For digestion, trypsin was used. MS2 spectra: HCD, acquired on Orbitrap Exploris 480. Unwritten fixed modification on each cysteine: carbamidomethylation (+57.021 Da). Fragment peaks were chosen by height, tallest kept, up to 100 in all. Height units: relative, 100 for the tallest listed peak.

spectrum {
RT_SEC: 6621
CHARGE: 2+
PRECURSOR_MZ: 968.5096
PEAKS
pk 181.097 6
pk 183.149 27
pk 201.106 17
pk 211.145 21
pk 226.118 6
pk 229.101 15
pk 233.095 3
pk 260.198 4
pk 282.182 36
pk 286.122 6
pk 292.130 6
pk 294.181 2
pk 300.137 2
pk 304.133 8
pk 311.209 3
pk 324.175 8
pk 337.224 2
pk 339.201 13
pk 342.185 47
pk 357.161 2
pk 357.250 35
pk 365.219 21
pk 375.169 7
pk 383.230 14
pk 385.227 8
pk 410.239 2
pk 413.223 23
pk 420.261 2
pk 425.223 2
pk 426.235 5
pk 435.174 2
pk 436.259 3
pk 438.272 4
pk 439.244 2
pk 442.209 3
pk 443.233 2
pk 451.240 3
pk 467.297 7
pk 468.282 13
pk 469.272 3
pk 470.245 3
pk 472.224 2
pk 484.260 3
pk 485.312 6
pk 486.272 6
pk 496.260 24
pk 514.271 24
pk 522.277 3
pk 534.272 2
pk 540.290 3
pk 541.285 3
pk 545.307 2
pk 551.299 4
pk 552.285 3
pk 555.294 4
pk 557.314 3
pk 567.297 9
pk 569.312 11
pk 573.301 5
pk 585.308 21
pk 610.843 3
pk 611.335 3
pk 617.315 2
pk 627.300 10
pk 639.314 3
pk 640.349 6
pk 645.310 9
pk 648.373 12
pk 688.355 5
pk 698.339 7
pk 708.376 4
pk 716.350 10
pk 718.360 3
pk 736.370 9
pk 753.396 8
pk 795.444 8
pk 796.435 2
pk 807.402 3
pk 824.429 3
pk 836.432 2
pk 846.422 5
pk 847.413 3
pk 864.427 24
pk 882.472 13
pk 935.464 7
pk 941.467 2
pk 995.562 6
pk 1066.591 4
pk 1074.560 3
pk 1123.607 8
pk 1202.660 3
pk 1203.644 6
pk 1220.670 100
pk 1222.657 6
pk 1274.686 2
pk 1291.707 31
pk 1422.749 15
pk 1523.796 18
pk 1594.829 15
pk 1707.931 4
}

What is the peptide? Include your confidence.
MPIATMAPGALSFYQPLK 0.99

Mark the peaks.
183.149 (int. PI-CO); 201.106 (a2); 211.145 (int. PI); 226.118 (int. QP); 229.101 (b2); 233.095 (int. TM); 260.198 (y2); 282.182 (int. PIA); 286.122 (int. ATM-H2O); 292.130 (int. YQ); 300.137 (int. MAP); 304.133 (int. ATM); 324.175 (b3-H2O); 339.201 (int. QPL); 342.185 (b3); 357.161 (int. MAPG); 357.250 (y3); 375.169 (int. ATMA); 383.230 (int. PIAT); 385.227 (a4); 413.223 (b4); 426.235 (int. PGALS); 467.297 (y4-H2O); 468.282 (y4-NH3); 485.312 (y4); 486.272 (a5); 496.260 (b5-H2O); 514.271 (b5); 573.301 (int. PGALSF); 585.308 (int. PIATMA); 610.843 (y11^2); 617.315 (a6); 627.300 (b6-H2O); 645.310 (b6); 648.373 (y5); 688.355 (a7); 698.339 (b7-H2O); 716.350 (b7); 753.396 (y14-H2O^2); 795.444 (y6); 882.472 (y7); 941.467 (b10); 995.562 (y8); 1066.591 (y9); 1123.607 (y10); 1202.660 (y11-H2O); 1203.644 (y11-NH3); 1220.670 (y11); 1274.686 (y12-NH3); 1291.707 (y12); 1422.749 (y13); 1523.796 (y14); 1594.829 (y15); 1707.931 (y16)